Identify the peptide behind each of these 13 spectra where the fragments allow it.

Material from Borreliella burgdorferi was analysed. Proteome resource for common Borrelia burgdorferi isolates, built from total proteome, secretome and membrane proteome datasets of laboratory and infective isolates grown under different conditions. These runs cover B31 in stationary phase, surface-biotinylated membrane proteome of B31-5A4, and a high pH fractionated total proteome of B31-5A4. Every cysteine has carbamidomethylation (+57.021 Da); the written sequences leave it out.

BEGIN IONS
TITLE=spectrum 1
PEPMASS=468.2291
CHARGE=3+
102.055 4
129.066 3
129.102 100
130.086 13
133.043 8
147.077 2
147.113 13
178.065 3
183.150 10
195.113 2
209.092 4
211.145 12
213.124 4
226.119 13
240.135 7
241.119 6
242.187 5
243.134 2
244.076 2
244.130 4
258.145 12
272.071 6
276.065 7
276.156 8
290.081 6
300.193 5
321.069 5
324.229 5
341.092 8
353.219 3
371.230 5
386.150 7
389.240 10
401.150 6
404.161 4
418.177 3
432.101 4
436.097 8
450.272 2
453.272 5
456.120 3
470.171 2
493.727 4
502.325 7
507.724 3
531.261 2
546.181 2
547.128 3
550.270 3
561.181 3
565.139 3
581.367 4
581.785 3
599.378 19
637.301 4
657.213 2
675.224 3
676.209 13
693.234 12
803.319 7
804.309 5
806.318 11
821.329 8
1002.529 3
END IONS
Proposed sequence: KDTLT(ph)FDLIEK 0.80 / KDT(ph)LTFDLIEK 0.20
Annotated peaks, taking the likeliest candidate:
* 102.055 = imm E
* 129.102 = y1-H2O
* 130.086 = y1-NH3
* 147.113 = y1
* 226.119 = b2-H2O
* 244.130 = b2
* 258.145 = y2-H2O
* 276.156 = y2
* 371.230 = y3-H2O
* 389.240 = y3
* 502.325 = y4

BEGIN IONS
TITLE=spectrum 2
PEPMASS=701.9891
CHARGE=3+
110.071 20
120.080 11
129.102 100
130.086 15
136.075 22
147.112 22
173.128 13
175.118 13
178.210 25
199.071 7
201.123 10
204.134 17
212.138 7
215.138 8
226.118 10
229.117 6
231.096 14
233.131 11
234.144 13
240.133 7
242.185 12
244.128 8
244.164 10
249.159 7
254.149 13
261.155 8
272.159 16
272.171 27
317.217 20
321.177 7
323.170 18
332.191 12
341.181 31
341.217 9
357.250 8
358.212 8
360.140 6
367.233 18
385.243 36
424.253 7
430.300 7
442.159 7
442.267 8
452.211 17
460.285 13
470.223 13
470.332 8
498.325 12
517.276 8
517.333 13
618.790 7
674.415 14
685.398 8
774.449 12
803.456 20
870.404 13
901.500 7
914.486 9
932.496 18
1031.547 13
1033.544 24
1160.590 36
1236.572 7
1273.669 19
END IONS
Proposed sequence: unidentified

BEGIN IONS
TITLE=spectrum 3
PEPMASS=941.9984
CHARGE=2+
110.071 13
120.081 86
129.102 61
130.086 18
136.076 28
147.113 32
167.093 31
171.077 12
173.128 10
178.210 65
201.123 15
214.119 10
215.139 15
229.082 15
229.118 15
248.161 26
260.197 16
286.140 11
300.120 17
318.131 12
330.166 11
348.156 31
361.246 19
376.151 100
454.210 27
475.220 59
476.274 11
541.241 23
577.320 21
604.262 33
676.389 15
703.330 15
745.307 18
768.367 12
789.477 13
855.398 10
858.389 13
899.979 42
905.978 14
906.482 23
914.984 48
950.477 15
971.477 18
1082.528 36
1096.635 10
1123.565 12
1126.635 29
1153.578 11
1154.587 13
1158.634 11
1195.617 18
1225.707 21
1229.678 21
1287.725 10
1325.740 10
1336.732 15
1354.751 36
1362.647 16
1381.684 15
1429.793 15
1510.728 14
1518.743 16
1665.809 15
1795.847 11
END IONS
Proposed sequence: unknown

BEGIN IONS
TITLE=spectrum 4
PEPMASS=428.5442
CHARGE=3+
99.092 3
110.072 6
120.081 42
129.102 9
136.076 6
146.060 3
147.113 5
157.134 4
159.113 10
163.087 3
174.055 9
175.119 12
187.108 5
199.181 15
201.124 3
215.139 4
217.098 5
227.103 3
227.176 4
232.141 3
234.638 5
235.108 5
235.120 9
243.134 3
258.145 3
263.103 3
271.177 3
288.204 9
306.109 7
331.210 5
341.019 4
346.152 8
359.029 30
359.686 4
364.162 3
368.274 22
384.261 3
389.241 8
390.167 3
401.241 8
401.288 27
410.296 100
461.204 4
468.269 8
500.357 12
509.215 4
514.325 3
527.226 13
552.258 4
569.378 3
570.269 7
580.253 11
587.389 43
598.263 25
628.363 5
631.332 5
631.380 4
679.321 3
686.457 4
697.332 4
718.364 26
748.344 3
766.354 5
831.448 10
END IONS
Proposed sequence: (ac)-QS(ph)VMESVIIR 0.90 / (ac)-QSVMES(ph)VIIR 0.05
Annotated peaks, taking the likeliest candidate:
* 175.119 = y1
* 271.177 = y2-NH3
* 288.204 = y2
* 384.261 = y3-NH3
* 401.288 = y3
* 500.357 = y4
* 569.378 = y5-H2O
* 587.389 = y5

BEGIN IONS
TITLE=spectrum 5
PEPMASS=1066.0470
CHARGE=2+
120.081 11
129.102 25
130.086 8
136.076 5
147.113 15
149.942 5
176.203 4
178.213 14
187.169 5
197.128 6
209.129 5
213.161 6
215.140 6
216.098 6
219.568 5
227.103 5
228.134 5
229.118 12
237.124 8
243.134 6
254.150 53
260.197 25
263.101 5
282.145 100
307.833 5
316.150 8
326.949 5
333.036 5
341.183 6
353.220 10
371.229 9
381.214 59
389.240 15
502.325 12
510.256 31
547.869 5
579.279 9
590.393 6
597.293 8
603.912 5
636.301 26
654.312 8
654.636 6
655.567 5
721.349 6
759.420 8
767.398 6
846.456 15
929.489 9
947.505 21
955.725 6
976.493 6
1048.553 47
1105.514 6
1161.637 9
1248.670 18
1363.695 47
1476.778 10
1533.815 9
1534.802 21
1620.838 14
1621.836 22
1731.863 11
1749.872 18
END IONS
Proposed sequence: no reliable match

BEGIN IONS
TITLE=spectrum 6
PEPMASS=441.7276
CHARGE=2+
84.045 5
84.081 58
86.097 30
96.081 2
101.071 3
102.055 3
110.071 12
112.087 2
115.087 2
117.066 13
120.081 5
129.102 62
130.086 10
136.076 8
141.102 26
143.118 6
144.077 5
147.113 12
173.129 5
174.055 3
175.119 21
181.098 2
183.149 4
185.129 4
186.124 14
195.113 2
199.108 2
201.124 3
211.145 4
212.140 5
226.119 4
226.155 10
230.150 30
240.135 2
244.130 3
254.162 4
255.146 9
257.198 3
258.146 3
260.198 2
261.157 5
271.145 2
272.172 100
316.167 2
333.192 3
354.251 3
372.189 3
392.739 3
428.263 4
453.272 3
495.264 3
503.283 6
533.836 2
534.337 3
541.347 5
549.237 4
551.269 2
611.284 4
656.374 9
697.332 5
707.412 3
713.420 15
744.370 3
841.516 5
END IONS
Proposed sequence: no peptide assigned

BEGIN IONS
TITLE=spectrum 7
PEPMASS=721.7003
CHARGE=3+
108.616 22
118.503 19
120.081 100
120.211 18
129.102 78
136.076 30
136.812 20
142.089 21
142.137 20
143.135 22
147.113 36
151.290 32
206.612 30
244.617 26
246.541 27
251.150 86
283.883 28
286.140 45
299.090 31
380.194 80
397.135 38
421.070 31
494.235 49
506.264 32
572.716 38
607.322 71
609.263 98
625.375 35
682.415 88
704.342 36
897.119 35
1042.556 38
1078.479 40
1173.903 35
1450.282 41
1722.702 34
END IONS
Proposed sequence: none found

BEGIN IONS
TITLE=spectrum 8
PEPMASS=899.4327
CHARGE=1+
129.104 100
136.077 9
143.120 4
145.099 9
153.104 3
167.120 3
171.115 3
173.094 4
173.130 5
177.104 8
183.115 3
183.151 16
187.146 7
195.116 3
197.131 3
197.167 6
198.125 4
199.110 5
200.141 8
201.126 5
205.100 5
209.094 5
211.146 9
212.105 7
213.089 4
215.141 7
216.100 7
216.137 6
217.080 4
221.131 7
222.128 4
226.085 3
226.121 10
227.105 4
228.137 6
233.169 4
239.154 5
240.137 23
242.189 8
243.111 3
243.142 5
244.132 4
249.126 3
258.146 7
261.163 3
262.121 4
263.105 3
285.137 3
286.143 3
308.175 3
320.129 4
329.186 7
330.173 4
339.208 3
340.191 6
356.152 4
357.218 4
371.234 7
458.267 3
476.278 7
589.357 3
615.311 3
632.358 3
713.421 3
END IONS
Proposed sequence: not identified

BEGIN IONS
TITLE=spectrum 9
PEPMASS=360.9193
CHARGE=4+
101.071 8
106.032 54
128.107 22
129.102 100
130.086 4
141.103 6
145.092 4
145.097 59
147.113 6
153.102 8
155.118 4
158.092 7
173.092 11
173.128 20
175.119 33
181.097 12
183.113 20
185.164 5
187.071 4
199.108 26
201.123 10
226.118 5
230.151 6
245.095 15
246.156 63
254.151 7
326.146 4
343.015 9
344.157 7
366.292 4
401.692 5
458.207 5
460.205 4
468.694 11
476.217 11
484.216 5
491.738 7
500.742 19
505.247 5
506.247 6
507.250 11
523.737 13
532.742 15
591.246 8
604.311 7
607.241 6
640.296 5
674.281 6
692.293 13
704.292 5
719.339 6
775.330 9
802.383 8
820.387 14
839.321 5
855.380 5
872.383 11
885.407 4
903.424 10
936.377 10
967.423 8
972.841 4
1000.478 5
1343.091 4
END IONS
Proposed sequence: none found

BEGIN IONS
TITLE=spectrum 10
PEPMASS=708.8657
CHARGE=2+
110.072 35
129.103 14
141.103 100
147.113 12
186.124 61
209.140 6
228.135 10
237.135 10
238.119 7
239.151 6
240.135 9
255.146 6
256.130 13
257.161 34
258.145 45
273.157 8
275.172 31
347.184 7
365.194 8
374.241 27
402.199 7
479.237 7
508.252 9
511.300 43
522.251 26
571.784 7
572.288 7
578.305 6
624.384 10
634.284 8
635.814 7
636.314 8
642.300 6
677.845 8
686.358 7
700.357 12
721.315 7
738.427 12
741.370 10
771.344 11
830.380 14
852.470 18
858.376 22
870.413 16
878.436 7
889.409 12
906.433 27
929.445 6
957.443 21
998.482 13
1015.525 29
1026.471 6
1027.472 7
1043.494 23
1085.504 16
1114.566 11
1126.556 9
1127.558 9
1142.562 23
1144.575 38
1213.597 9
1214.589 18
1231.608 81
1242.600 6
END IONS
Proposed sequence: no confident match

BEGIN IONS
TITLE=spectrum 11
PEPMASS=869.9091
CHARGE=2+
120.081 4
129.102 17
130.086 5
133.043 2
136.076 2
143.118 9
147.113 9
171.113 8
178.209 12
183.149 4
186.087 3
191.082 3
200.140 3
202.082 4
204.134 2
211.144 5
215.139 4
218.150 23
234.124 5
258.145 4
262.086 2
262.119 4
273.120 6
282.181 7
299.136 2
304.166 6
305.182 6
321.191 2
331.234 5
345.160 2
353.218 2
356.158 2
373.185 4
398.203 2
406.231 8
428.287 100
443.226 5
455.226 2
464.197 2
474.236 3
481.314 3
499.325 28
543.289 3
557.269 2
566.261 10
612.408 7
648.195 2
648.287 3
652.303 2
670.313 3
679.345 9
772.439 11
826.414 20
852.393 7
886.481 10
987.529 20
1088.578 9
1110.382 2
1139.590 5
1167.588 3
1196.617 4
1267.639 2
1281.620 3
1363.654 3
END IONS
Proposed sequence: none found

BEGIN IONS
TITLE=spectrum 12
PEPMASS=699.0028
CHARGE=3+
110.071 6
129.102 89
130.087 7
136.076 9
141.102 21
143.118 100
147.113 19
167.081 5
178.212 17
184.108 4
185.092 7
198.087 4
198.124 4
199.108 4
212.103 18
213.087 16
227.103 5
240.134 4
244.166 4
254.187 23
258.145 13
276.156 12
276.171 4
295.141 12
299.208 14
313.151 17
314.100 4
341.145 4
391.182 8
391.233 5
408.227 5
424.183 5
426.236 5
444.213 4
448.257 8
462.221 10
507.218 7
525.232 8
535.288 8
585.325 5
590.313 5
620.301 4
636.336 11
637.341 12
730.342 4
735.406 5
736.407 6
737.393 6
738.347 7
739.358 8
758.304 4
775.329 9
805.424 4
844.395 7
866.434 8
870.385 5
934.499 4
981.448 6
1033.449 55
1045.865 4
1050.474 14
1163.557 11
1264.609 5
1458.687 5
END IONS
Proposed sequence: unknown

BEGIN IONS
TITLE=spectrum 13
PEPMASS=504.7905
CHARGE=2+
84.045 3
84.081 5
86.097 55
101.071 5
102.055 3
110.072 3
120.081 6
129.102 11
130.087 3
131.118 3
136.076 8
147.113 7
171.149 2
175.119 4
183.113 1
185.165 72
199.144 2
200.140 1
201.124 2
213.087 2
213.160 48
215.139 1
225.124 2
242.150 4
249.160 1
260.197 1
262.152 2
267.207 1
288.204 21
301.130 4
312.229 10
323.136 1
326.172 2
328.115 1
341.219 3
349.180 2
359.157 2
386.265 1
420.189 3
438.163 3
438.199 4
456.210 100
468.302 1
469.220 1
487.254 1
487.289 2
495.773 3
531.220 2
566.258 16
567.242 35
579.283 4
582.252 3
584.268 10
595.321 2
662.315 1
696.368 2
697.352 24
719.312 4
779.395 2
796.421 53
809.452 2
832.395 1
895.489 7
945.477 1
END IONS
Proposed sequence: LVVLIST(ph)LA 0.85 / LVVLIS(ph)TLA 0.10
Annotated peaks, taking the likeliest candidate:
* 86.097 = imm L/I
* 171.149 = int(VV-CO)
* 183.113 = int(IS-H2O)
* 185.165 = a2
* 199.144 = int(VV)
* 201.124 = int(IS)
* 213.160 = b2
* 312.229 = b3
* 566.258 = y5-H2O
* 584.268 = y5
* 697.352 = y6
* 796.421 = y7
* 895.489 = y8